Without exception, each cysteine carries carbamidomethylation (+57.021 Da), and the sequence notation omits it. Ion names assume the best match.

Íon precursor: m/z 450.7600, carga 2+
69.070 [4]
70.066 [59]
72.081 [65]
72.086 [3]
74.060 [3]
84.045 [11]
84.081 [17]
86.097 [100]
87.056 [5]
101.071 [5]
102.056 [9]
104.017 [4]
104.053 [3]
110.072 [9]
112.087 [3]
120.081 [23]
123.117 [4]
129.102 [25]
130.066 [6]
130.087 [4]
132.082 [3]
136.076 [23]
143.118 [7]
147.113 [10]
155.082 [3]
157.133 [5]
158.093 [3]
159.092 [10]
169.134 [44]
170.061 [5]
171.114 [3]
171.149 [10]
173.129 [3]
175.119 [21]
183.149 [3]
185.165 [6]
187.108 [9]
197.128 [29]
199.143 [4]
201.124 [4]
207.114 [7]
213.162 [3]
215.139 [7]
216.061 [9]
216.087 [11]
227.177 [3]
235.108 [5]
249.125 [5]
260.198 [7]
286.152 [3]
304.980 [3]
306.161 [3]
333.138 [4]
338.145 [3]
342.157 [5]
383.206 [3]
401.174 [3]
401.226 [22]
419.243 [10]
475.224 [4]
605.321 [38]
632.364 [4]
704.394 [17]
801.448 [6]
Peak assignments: {"imm. L/I": 86.097, "imm. V": 72.081, "imm. P": 70.066, "a2": 169.134, "y4": 605.321, "b2": 197.128, "y6^2": 401.226, "y1": 175.119, "y5": 704.394, "y3": 419.243, "imm. W": 159.092, "y6": 801.448, "y1-NH3": 158.093, "imm. M": 104.053, "y2": 306.161, "internal PVW": 383.206, "imm. R-NH3": 112.087}
Top hit: VPVWIMR
P(correct): 99%
Other candidates: none close
PTMs: none
Monoisotopic mass: 899.5051 Da
Precursor mass error: +0.4 ppm
Cleavages seen: 6 of 6
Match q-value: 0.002
Precursor neutral mass: 899.505 Da
Residues whose order the peaks leave open: none

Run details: The digestion used trypsin. Fragmentation: HCD; instrument: Q Exactive HF-X.